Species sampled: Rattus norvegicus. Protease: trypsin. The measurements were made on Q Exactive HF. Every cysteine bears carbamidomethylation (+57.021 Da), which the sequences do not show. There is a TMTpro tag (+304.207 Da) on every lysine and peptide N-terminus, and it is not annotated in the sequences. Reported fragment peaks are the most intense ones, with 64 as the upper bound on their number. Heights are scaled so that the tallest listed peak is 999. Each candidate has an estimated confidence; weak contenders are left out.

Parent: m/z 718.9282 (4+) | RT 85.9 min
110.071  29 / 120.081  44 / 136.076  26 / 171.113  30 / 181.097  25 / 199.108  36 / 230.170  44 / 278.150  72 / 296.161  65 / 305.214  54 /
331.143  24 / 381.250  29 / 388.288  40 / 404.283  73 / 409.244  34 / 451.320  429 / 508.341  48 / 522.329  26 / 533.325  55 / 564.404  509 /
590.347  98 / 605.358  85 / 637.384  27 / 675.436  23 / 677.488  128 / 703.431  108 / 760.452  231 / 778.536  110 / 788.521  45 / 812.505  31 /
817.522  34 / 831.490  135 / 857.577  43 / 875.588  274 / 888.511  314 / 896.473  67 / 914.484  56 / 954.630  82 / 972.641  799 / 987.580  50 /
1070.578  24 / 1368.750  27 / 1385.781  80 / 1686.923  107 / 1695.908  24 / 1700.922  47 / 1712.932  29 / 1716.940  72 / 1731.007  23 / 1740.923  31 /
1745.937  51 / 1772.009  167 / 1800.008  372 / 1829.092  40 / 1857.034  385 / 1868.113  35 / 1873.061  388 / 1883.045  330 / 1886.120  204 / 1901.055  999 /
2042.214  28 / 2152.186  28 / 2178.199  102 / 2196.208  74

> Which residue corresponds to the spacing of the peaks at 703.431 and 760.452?
A difference of 57.021 is observed; it matches glycine (G), residue mass 57.021.

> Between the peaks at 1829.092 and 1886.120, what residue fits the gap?
gap=57.028; residue=glycine (G); residue mass=57.021

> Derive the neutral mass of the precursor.
2871.684 Da, calculated as (m/z − 1.00728) × 4.

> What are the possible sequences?
- VEGLGAGVGGAGRPFGLTPPTILK [very high, 99%]

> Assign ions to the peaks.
{"y1 +K": 451.320, "y2 +L": 564.404, "y3 +I": 677.488, "y4 +T": 778.536, "y5 +P": 875.588, "y6 +P": 972.641, "y15": 1829.092, "y16 +G": 1886.120, "y18 +GV": 2042.214, "b1 +V": 404.283, "b2 +E": 533.325, "b3 +G": 590.347, "b4 +L": 703.431, "b5 +G": 760.452, "b6 +A": 831.490, "b7 +G": 888.511, "b8 +V": 987.580, "b13": 1385.781, "b16 +PFG": 1686.923, "b17 +L": 1800.008, "b18 +T": 1901.055, "b21 +PPT": 2196.208, "y5-H2O": 857.577, "y6-H2O": 954.630, "y16-H2O": 1868.113, "b13-NH3": 1368.750, "b18-H2O": 1883.045, "b21-H2O": 2178.199, "a4": 675.436, "a17": 1772.009, "a18": 1873.061, "internal GL": 171.113, "internal TP-H2O": 181.097, "internal TP": 199.108, "internal TPP-H2O": 278.150, "internal TPP": 296.161, "internal LTPP": 409.244, "internal PPTIL": 522.329, "imm(F)": 120.081, "tag ion": 305.214}

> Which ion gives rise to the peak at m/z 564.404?
Ion y2 is the peak at m/z 564.404: the last 2 residues (LK), charge 1+.

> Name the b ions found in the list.
b1, b2, b3, b4, b5, b6, b7, b8, b13, b16, b17, b18 and b21.